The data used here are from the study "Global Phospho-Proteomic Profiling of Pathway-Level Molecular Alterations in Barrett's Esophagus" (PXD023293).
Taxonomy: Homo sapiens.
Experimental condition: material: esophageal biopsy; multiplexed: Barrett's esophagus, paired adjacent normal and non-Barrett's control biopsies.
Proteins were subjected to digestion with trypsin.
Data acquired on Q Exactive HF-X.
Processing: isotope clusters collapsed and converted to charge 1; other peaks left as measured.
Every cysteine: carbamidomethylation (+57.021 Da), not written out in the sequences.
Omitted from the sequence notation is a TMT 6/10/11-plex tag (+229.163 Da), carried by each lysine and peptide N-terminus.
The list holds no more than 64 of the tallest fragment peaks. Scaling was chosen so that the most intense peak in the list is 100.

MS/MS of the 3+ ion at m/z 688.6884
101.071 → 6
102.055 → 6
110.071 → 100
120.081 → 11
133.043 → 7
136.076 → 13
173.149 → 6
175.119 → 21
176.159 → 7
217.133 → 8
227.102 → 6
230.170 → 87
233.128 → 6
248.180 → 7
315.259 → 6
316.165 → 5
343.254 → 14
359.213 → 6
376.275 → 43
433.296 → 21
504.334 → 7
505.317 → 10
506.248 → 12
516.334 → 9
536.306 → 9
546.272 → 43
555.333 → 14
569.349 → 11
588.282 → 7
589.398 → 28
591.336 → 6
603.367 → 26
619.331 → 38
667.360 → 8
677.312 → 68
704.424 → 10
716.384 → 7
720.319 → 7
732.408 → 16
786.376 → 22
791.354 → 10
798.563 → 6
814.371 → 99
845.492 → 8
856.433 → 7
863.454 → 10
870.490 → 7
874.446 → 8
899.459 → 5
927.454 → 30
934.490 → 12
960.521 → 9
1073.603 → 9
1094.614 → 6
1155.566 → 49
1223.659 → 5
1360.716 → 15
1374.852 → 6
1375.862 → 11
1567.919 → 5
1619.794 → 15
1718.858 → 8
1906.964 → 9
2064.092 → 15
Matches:
1. NSDMHLLDLESM(ox)GK (99%)
Explained intensity: 59%; Bond coverage: 8 of 13; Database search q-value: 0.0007; From protein: Rab GTPase-activating protein 1 (RABGAP1, Q9Y3P9); Position in protein: 359-372; Observed mass: 2063.043 Da; Residues whose order the peaks leave open: N1-D3, L7-D8, L9-E10, S11-M12
Peak annotations: y1 (376.275), y2 (433.296), y4 (667.360), b3 (546.272), b4 (677.312), b5 (814.371), b6 (927.454), b8 (1155.566), y3-CH4SO (516.334), y4-CH4SO (603.367), y5-CH4SO (732.408), y6-CH4SO (845.492), y7-CH4SO (960.521), y8-CH4SO (1073.603), a5 (786.376), a6 (899.459), immonium E (102.055), immonium H (110.071), tag ion (230.170)